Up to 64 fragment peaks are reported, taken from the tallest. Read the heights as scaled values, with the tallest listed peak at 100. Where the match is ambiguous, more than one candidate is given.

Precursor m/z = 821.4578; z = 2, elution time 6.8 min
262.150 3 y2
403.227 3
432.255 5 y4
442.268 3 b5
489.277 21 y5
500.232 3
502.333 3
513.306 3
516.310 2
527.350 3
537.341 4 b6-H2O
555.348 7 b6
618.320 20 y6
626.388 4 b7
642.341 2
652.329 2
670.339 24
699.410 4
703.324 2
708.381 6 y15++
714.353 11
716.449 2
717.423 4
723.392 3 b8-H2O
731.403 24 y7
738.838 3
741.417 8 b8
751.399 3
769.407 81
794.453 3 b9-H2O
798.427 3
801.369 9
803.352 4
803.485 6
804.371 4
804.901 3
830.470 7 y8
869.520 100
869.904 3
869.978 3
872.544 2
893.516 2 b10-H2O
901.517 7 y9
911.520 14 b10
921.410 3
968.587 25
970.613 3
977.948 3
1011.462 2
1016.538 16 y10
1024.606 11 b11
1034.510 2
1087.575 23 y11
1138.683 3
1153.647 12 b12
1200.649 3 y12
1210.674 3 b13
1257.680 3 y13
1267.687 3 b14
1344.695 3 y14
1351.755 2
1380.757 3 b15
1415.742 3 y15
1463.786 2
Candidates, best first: {"LIASGIADAVIEGGISR": "99%"}
Calculated monoisotopic mass: 1640.9097 Da
Precursor error: -5.3 ppm
Backbone bonds with an ion: 14 of 16
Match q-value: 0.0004
Measured neutral mass: 1640.901 Da
Order not fixed by the main ion series: S16-R17

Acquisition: Digest: trypsin. The instrument was LTQ Orbitrap Velos, and the fragmentation method was CID.